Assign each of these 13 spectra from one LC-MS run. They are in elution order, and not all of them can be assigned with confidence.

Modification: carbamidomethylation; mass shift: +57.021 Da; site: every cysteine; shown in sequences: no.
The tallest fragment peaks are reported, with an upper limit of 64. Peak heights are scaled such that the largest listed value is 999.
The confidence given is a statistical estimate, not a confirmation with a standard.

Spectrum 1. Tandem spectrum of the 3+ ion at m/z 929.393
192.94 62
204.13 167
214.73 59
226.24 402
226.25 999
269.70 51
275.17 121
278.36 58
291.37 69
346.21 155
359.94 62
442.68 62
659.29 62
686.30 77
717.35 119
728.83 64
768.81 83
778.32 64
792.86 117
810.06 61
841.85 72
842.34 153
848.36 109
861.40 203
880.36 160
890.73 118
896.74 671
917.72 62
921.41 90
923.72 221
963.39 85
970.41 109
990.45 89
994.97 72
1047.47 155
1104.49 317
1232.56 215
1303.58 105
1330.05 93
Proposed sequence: KGSCGNDKPVGES[+79.9663]SAGAGGEGSGGGAEAAGK, 0.50; else KGSCGNDKPVGESS[+79.9663]AGAGGEGSGGGAEAAGK, 0.30; else KGS[+79.9663]CGNDKPVGESSAGAGGEGSGGGAEAAGK, 0.10
Same sequence; the site is what is uncertain.
Ions assigned (first sequence): 204.13 (y2+); 275.17 (y3+); 346.21 (y4+); 717.35 (y9+); 728.83 (b15-H3PO4++); 768.81 (b15-H2O++); 792.86 (b17-H3PO4++); 841.85 (b17++); 861.40 (y11+); 896.74 (precursor-H3PO4+++); 921.41 (y23-H3PO4++); 923.72 (precursor-NH3+++); 963.39 (b20++); 970.41 (y23++); 990.45 (y12+); 1047.47 (y13+); 1104.49 (y14+); 1232.56 (y16+); 1303.58 (y17+)

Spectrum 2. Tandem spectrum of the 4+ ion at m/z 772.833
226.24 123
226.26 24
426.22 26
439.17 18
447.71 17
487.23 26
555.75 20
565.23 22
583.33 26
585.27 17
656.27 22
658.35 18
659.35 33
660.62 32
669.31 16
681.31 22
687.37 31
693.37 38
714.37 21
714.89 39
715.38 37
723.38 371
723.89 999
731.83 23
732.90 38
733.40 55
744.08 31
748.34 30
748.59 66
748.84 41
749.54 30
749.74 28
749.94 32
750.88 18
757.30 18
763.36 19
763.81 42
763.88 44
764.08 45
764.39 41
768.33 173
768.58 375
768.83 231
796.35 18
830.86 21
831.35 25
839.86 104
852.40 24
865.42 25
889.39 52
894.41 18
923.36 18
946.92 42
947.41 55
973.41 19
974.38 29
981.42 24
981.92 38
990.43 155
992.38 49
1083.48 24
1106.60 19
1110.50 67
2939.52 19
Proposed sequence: ENSRPS[+79.9663]TASVSDVSENHTPETNNEHNR, 0.70; else ENSRPST[+79.9663]ASVSDVSENHTPETNNEHNR, 0.15
Same sequence; the site is what is uncertain.
Protein: E3 ubiquitin-protein ligase RHF2A (RHF2A, Q9ZT42)
Ions assigned (first sequence): 426.22 (y3+); 487.23 (b4+); 555.75 (y9++); 656.27 (b12++); 660.62 (y17+++); 669.31 (y5+); 731.83 (y12++); 748.34 (precursor-H3PO4++++); 748.59 (precursor-H3PO4++++ isotope); 748.84 (precursor-H3PO4++++ 2nd isotope); 768.33 (precursor-H2O++++); 768.58 (precursor-NH3++++); 768.83 (precursor-NH3++++ isotope); 796.35 (y13++); 830.86 (y14-H2O++); 831.35 (y14-NH3++); 839.86 (y14++); 889.39 (y15++); 923.36 (b8+); 946.92 (y16++); 947.41 (y16++ isotope); 981.42 (y17-H2O++); 981.92 (y17-NH3++); 990.43 (y17++); 992.38 (b9-H2O+); 1083.48 (y19++); 1110.50 (y9+)

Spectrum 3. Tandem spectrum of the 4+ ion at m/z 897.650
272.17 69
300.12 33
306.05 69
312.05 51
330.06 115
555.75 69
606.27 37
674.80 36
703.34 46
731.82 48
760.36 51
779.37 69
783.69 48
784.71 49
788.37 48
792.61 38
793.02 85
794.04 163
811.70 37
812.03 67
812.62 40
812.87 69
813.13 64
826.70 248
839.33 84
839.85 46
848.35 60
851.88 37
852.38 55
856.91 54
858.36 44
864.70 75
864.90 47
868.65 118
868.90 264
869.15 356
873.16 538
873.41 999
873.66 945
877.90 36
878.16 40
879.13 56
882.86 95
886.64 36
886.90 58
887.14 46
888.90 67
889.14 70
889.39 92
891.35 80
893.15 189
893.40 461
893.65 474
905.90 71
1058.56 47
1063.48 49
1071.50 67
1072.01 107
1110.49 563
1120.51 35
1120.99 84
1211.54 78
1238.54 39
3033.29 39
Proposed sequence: LETRENSRPSTAS[+79.9663]VSDVSENHTPETNNEHNR, 0.15; else LETRENSRPSTASVS[+79.9663]DVSENHTPETNNEHNR, 0.10; else LETRENS[+79.9663]RPSTASVSDVSENHTPETNNEHNR, 0.10; else LETRENSRPS[+79.9663]TASVSDVSENHTPETNNEHNR, 0.10
Same sequence; the site is what is uncertain.
Ions assigned (first sequence): 555.75 (y9++); 606.27 (y10++); 674.80 (y11++); 731.82 (y12++); 793.02 (b21+++); 826.70 (b22+++); 856.91 (b16-H3PO4++); 873.16 (precursor-H3PO4++++); 873.41 (precursor-H3PO4++++ isotope); 873.66 (precursor-H3PO4++++ 2nd isotope); 889.39 (y15++); 893.15 (precursor-H2O++++); 893.40 (precursor-NH3++++); 893.65 (precursor-NH3++++ isotope); 905.90 (b16++); 1063.48 (b19++); 1071.50 (b20-H3PO4++); 1072.01 (b20-H3PO4++ isotope); 1110.49 (y9+); 1211.54 (y10+)

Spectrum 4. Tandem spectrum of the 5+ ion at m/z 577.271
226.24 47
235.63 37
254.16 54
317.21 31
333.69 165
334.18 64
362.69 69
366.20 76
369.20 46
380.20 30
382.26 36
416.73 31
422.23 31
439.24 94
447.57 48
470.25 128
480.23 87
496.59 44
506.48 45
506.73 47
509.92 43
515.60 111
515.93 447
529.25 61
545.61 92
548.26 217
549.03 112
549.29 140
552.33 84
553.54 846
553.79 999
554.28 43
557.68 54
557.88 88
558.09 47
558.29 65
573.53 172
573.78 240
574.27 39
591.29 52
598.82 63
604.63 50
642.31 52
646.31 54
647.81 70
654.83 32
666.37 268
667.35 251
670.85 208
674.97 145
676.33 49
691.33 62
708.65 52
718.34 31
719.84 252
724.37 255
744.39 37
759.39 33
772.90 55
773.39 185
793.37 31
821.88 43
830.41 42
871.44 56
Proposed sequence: RPKS[+79.9663]PIT[+79.9663]PSGYNRSPSTHIGHNYR, 0.40; else RPKS[+79.9663]PITPSGYNRS[+79.9663]PSTHIGHNYR, 0.25; else RPKS[+79.9663]PITPS[+79.9663]GYNRSPSTHIGHNYR, 0.05; else RPKSPIT[+79.9663]PSGYNRS[+79.9663]PSTHIGHNYR, 0.05
Same sequence; the site is what is uncertain.
Ions assigned (first sequence): 254.16 (b2+); 380.20 (b6++); 382.26 (b3+); 470.25 (b8-H3PO4++); 557.68 (precursor-H3PO4^5); 557.88 (precursor-H3PO4^5 isotope); 591.29 (y10++); 646.31 (b5+); 708.65 (b18+++); 759.39 (b6+)

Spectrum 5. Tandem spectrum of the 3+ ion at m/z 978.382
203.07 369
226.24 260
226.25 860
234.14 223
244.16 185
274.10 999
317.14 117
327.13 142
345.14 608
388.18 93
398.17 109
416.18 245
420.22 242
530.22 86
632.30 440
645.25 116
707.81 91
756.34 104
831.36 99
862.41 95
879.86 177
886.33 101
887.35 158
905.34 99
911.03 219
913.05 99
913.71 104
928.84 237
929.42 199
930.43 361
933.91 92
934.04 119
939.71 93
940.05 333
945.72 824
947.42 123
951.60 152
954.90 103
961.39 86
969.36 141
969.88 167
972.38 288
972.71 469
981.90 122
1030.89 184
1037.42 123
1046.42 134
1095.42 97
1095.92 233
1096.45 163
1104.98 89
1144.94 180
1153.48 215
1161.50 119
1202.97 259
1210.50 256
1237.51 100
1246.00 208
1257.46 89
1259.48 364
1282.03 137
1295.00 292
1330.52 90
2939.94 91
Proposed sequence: SDAAANDVETSGEHNRPDT[+79.9663]SS[+79.9663]PDWSK, 0.55; else SDAAANDVETSGEHNRPDTS[+79.9663]S[+79.9663]PDWSK, 0.30; else SDAAANDVETSGEHNRPDT[+79.9663]S[+79.9663]SPDWSK, 0.10
Same sequence; the site is what is uncertain.
Ions assigned (first sequence): 203.07 (b2+); 234.14 (y2+); 274.10 (b3+); 317.14 (a4+); 327.13 (b4-H2O+); 345.14 (b4+); 388.18 (a5+); 398.17 (b5-H2O+); 416.18 (b5+); 420.22 (y3+); 530.22 (b6+); 632.30 (y5+); 645.25 (b7+); 886.33 (y7+); 887.35 (y23+++); 911.03 (y24+++); 945.72 (precursor-H3PO4+++); 969.36 (y8-H3PO4+); 972.38 (precursor-H2O+++); 972.71 (precursor-NH3+++); 981.90 (y17-H3PO4++); 1030.89 (y17++); 1046.42 (y18-H3PO4++); 1095.42 (y18++); 1095.92 (y18++ isotope); 1144.94 (y19++); 1153.48 (y20-H3PO4++); 1210.50 (y21-H3PO4++); 1246.00 (y22-H3PO4++); 1257.46 (b23++); 1259.48 (y21++); 1295.00 (y22++); 1330.52 (y23++)

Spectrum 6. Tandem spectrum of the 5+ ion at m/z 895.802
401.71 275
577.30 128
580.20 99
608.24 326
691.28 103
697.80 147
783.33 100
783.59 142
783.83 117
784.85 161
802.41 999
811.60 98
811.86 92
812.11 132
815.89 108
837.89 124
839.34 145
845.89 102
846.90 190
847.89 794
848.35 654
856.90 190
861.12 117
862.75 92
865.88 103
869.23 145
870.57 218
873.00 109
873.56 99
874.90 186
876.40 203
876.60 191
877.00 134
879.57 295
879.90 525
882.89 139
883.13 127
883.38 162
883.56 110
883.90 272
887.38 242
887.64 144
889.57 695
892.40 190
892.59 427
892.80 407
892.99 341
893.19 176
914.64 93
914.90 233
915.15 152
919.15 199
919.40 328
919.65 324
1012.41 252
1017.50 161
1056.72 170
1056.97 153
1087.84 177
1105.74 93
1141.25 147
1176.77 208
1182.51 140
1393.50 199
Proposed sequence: HDPDDNHQQQPS[+79.9663]PSSSSSLFSLHQHQQLSQSQPQSQSQK, 0.45; else HDPDDNHQQQPSPSSSSSLFSLHQHQQLS[+79.9663]QSQPQSQSQK, 0.10
Same sequence; the site is what is uncertain.
Ions assigned (first sequence): 401.71 (y7++); 577.30 (y5+); 580.20 (b5+); 608.24 (b10++); 691.28 (b12-H3PO4++); 802.41 (y7+); 1017.50 (y9+); 1182.51 (b31+++)

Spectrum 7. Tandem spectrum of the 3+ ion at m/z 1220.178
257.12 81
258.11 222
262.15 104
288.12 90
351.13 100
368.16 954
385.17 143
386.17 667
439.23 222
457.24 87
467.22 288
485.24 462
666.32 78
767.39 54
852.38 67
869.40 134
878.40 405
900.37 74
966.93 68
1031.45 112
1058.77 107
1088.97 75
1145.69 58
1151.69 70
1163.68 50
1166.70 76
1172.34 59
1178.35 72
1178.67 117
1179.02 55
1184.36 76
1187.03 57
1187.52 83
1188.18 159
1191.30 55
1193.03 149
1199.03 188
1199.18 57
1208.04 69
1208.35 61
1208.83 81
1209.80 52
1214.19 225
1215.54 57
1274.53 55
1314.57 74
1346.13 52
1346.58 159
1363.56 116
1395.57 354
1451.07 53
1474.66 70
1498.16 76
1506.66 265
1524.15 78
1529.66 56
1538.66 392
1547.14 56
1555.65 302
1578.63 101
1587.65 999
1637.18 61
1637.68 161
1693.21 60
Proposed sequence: EQQVPSAEPGEYS[+79.9663]PM[+15.9949]PHHSSLSTSM[+15.9949]GPSSYEGR, 0.90
Ions assigned: 257.12 (internal-QQ); 258.11 (b2+); 288.12 (internal-SAE); 368.16 (b3-H2O+); 385.17 (internal-PSAE); 386.17 (b3+); 457.24 (a4+); 467.22 (b4-H2O+); 485.24 (b4+); 852.38 (y8+); 869.40 (b8+); 966.93 (y18++); 1031.45 (y19-H2O++); 1088.97 (y20++); 1274.53 (y12+); 1346.58 (y25-H3PO4++); 1363.56 (y25-CH4SO++); 1395.57 (y25++); 1451.07 (y26-H2O++); 1474.66 (y14+); 1538.66 (y29-H3PO4++); 1555.65 (y29-CH4SO++); 1578.63 (y29-H2O++); 1587.65 (y29++); 1637.18 (y30++); 1637.68 (y30++ isotope)

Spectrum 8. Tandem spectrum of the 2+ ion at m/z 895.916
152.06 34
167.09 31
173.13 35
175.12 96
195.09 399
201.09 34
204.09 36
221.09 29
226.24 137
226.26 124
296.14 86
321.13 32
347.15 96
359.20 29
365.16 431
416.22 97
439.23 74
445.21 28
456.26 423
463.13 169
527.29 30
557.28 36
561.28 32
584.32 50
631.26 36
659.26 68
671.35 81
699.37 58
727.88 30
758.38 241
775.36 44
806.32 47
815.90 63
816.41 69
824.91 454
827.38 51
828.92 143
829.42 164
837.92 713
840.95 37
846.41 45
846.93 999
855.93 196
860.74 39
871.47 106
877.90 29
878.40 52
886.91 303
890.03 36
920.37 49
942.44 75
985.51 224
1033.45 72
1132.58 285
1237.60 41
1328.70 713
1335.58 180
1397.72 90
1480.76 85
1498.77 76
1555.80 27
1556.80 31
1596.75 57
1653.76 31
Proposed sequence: HGTS[+79.9663]PVFNISSGAPPSR, 0.99
Ions assigned: 167.09 (a2+); 175.12 (y1+); 195.09 (b2+); 296.14 (b3+); 359.20 (y3+); 365.16 (b4-H3PO4+); 439.23 (y4-NH3+); 456.26 (y4+); 463.13 (b4+); 527.29 (y5+); 561.28 (b6-H3PO4+); 584.32 (y6+); 631.26 (a6+); 659.26 (b6+); 671.35 (y7+); 699.37 (y14-H3PO4++); 758.38 (y8+); 806.32 (b7+); 846.93 (precursor-H3PO4++); 871.47 (y9+); 886.91 (precursor-H2O++); 920.37 (b8+); 985.51 (y10+); 1033.45 (b9+); 1132.58 (y11+); 1237.60 (b13-H3PO4+); 1328.70 (y13+); 1335.58 (b13+); 1397.72 (y14-H3PO4+); 1498.77 (y15-H3PO4+); 1555.80 (y16-H3PO4+); 1556.80 (y16-H3PO4+ isotope); 1596.75 (y15+); 1653.76 (y16+)

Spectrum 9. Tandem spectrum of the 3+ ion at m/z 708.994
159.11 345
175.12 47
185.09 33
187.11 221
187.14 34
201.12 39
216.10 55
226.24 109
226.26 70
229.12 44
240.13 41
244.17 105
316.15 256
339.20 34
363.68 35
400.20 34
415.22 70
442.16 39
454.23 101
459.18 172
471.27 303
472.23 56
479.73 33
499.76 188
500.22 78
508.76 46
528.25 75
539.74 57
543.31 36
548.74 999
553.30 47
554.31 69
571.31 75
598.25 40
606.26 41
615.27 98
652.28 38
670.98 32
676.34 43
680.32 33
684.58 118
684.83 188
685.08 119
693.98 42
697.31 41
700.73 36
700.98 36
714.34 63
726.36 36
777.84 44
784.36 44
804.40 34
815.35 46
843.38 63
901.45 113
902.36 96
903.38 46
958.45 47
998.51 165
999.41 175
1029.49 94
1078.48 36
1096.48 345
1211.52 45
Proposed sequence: SVEVGVTNQDPPSYT[+79.9663]PQAR, 0.99
Ions assigned: 159.11 (a2+); 175.12 (y1+); 185.09 (internal-PS); 187.11 (b2+); 201.12 (internal-VT); 216.10 (internal-TN); 229.12 (internal-VE); 316.15 (b3+); 415.22 (b4+); 454.23 (b5-H2O+); 459.18 (internal-TNQD); 471.27 (y4+); 472.23 (b5+); 499.76 (y9-H3PO4++); 500.22 (y8++); 539.74 (y9-H2O++); 543.31 (a6+); 548.74 (y9++); 553.30 (b6-H2O+); 554.31 (y5-H3PO4+); 571.31 (b6+); 606.26 (y10++); 652.28 (y5+); 676.34 (precursor-H3PO4+++); 777.84 (y13++); 804.40 (y7-H3PO4+); 815.35 (y6+); 901.45 (y8-H3PO4+); 998.51 (y9-H3PO4+); 1029.49 (b10+); 1078.48 (y9-H2O+); 1096.48 (y9+); 1211.52 (y10+)

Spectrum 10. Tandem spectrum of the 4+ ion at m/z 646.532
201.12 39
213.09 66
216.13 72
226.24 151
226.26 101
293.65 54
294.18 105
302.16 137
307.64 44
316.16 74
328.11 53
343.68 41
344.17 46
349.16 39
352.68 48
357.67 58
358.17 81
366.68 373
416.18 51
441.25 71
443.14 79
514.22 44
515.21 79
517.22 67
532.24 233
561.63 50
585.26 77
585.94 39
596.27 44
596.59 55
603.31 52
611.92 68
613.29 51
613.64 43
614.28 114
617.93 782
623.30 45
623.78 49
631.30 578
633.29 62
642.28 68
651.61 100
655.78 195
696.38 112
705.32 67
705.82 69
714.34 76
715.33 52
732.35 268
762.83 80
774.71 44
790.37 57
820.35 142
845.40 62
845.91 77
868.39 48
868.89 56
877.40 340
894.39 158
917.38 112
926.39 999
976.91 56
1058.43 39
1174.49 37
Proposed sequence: SKDSNVTPDDDVSGM[+15.9949]RS[+79.9663]PSAFFK, 0.75; else SKDSNVTPDDDVS[+79.9663]GM[+15.9949]RSPSAFFK, 0.20
Same sequence; the site is what is uncertain.
Ions assigned (first sequence): 201.12 (internal-VT); 213.09 (internal-PD); 216.13 (b2+); 294.18 (y2+); 307.64 (b6-NH3++); 316.16 (b6++); 328.11 (internal-PDD); 357.67 (b7-H2O++); 358.17 (b7-NH3++); 366.68 (b7++); 416.18 (internal-DSNV); 441.25 (y3+); 443.14 (internal-PDDD); 514.22 (b5-H2O+); 515.21 (b5-NH3+); 532.24 (b5+); 603.31 (a6+); 613.29 (b6-H2O+); 614.28 (b6-NH3+); 617.93 (y16+++); 623.78 (y11-CH4SO++); 631.30 (b6+); 642.28 (precursor-NH3++++); 651.61 (y17+++); 655.78 (y11++); 696.38 (y6+); 705.32 (y12++); 705.82 (y12++ isotope); 714.34 (b7-H2O+); 715.33 (b7-NH3+); 732.35 (b7+); 762.83 (y13++); 820.35 (y14++); 877.40 (y16-H3PO4++); 894.39 (y16-CH4SO++); 917.38 (y16-H2O++); 926.39 (y16++); 976.91 (y17++); 1174.49 (b11+)

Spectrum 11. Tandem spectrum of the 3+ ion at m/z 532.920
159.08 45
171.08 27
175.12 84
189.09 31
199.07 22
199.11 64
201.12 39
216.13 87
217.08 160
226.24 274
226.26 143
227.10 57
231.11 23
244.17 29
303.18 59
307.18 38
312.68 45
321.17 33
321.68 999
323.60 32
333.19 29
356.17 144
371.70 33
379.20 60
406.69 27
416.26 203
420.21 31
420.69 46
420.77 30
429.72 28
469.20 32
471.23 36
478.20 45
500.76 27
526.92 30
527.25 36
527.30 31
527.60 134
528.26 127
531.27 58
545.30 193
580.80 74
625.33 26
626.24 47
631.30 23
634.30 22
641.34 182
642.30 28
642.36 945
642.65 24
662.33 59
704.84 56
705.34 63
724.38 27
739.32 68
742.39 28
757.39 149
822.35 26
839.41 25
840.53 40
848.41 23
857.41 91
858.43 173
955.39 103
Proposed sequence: SKS[+79.9663]WGITDPELQR, 0.95
Protein: ABC family ABC transporter, putative (DUF3511) (At5g11970, Q9LYH6)
Ions assigned: 175.12 (y1+); 189.09 (internal-TD-CO); 199.07 (internal-TD-H2O); 199.11 (b2-NH3+); 216.13 (b2+); 217.08 (internal-TD); 227.10 (internal-PE); 303.18 (y2+); 312.68 (y5-H2O++); 321.17 (b6-H3PO4++); 321.68 (y5++); 371.70 (b7-H3PO4++); 379.20 (y6++); 416.26 (y3+); 420.69 (b7++); 429.72 (y7++); 469.20 (b8-H2O++); 471.23 (b4-H3PO4+); 478.20 (b8++); 526.92 (precursor-H2O+++); 527.25 (precursor-H2O+++ isotope); 527.30 (y4-H2O+); 528.26 (b5-H3PO4+); 545.30 (y4+); 625.33 (y5-NH3+); 626.24 (b5+); 641.34 (b6-H3PO4+); 642.36 (y5+); 739.32 (b6+); 742.39 (b7-H3PO4+); 757.39 (y6+); 822.35 (b7-H2O+); 857.41 (b8-H3PO4+); 858.43 (y7+); 955.39 (b8+)

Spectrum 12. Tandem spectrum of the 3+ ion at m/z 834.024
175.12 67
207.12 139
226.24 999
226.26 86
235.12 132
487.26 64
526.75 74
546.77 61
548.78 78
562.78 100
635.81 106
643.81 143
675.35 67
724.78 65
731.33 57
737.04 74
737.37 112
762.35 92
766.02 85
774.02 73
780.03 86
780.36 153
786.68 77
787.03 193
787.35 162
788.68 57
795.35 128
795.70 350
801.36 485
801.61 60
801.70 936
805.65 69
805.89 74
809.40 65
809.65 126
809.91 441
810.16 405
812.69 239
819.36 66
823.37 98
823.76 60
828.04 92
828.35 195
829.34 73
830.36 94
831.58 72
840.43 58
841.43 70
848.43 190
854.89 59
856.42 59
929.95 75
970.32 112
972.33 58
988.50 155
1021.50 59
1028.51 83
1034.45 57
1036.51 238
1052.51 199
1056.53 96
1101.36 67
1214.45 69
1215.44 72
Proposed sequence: [-17.0265]-QTTS[+79.9663]MDKDMIPHPTSGSTLSM[+15.9949]R, 0.50; else [-17.0265]-QT[+79.9663]TSMDKDMIPHPTSGSTLSM[+15.9949]R, 0.20; else [-17.0265]-QTT[+79.9663]SMDKDMIPHPTSGSTLSM[+15.9949]R, 0.15
Same sequence; the site is what is uncertain.
Protein: Monosaccharide-sensing protein 1 (MSSP1, Q96290)
Ions assigned (first sequence): 175.12 (y1+); 526.75 (y10++); 643.81 (y12++); 724.78 (b12++); 801.36 (precursor-H3PO4+++); 801.70 (precursor-H3PO4+++ isotope); 812.69 (precursor-CH4SO+++); 823.37 (y15++); 828.35 (precursor-NH3+++); 970.32 (b8+); 988.50 (y10-CH4SO+); 1052.51 (y10+); 1101.36 (b9+); 1214.45 (b10+); 1215.44 (b10+ isotope)

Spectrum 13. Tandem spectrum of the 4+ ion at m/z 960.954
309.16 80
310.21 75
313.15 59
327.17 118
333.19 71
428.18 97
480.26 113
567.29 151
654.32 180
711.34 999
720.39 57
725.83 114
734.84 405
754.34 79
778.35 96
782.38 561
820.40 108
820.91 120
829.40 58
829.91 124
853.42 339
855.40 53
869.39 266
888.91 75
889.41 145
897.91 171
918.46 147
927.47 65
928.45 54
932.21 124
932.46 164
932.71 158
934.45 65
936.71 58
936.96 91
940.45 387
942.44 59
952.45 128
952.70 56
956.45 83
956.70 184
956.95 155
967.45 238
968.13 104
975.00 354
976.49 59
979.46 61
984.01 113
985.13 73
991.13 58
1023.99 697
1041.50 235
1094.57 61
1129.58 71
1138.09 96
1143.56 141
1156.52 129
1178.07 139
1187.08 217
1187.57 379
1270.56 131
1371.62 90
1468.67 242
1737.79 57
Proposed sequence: S[+79.9663]KDNLYEQKPEEPVPVIPAASPTNDTSAAGSSFASR, 0.99
Protein: Probable ADP-ribosylation factor GTPase-activating protein AGD9 (AGD9, Q9FIQ0)
Ions assigned: 310.21 (internal-PVI); 313.15 (b3-H3PO4+); 327.17 (internal-PAAS); 333.19 (y3+); 428.18 (internal-PTND); 480.26 (y4+); 567.29 (y5+); 654.32 (y6+); 711.34 (y7+); 725.83 (y15-H2O++); 734.84 (y15++); 778.35 (y16++); 782.38 (y8+); 820.40 (b14-H3PO4++); 820.91 (b14-H3PO4++ isotope); 853.42 (y9+); 869.39 (b14++); 888.91 (y19-H2O++); 889.41 (y19-H2O++ isotope); 897.91 (y19++); 918.46 (b16-H3PO4++); 940.45 (y10+); 956.45 (precursor-H2O++++); 956.70 (precursor-NH3++++); 956.95 (precursor-NH3++++ isotope); 967.45 (b16++); 975.00 (b17-H3PO4++); 1023.99 (b17++); 1041.50 (y11+); 1094.57 (b20-H3PO4++); 1138.09 (b21-H3PO4++); 1143.56 (b20++); 1156.52 (y12+); 1178.07 (b21-H2O++); 1187.08 (b21++); 1187.57 (b21++ isotope); 1270.56 (y13+); 1371.62 (y14+); 1468.67 (y15+); 1737.79 (b14+)

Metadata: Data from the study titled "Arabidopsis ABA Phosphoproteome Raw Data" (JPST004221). Material from Arabidopsis thaliana was analysed. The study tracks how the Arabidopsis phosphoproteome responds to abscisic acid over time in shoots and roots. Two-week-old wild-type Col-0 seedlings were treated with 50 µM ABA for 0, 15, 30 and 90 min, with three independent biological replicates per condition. The sample: strain: Col-0; genotype: wild type; material: shoot; treatment: abscisic acid (ABA); dose: 50 µM; time: 90 min; extract: phosphopeptide enrichment (HAMMOC). The protein sample was treated with trypsin for digestion. Spectra from Q Exactive, fragmentation method HCD.